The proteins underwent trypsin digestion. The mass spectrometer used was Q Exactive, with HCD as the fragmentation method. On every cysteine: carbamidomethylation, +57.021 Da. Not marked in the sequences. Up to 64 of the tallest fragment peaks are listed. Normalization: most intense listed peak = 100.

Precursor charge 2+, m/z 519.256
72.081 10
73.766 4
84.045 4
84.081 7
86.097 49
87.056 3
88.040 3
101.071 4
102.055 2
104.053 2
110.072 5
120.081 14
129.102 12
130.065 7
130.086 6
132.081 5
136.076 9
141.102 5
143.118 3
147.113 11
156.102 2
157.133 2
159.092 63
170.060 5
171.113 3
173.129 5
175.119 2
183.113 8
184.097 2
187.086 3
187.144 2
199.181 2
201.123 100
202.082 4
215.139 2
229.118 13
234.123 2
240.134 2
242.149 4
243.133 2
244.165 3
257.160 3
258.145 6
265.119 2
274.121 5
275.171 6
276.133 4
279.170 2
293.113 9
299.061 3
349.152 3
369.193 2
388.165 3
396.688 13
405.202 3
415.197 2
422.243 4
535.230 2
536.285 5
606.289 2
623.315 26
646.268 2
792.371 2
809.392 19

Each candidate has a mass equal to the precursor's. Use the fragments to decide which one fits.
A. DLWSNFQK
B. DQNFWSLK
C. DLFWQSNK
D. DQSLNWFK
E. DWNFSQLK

It is A, DLWSNFQK. Matched b and y ions by option: 9 for A, 1 for B, 4 for C, 1 for D and 1 for E.

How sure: confident
Assignments:
a2+ 201.123
imm(W) 159.092
imm(L/I) 86.097
y5+ 623.315
y6+ 809.392
imm(F) 120.081
y6-NH3++ 396.688
b2+ 229.118
y1-H2O+ 129.102
y1+ 147.113
imm(K-NH3) 84.081
y2-NH3+ 258.145
y1-NH3+ 130.086
y2+ 275.171
y4+ 536.285
internal-WS 274.121
internal-FQ 276.133
imm(Q) 101.071
imm(Q-NH3) 84.045
y3+ 422.243
internal-SN 202.082
a1+ 88.040
internal-SNF 349.152
internal-WSN 388.165
y2-H2O+ 257.160
imm(N) 87.056
y6++ 405.202
y5-NH3+ 606.289
y6-NH3+ 792.371
internal-WSNF 535.230
b3+ 415.197